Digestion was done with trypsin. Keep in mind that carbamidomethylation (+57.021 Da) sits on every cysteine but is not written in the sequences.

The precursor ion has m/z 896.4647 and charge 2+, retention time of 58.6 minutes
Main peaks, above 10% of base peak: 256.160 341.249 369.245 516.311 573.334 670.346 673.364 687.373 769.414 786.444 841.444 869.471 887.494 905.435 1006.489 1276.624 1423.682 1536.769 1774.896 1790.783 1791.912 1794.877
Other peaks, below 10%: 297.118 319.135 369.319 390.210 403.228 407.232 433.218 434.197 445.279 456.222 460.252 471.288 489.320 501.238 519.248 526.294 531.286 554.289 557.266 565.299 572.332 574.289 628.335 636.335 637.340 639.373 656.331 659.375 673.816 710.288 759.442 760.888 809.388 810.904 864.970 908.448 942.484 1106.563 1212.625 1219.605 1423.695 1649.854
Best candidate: AALIFGNVTPGDAGTLM[+15.9949]K (prob. 99%)
PTMs: oxidation on M17
Monoisotopic mass: 1790.9237 Da
Share of listed intensity explained: 63%
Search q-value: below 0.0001
Stretches of unproven order: P10-D12, G14-T15, L16-K18
Peak annotations:
1791.912  p
905.435  y9
786.444  b8
1006.489  y10
887.494  b9
369.245  b4
516.311  b5
1536.769  y15
573.334  b6
1423.682  y14
687.373  b7
1276.624  y13
769.414  b8-NH3
869.471  b9-H2O
670.346  b7-NH3
565.299  y5
942.484  y10-CH4SO
636.335  y6
390.210  y3-NH3
407.232  y3
1649.854  y16
445.279  internal ALIF
1219.605  y12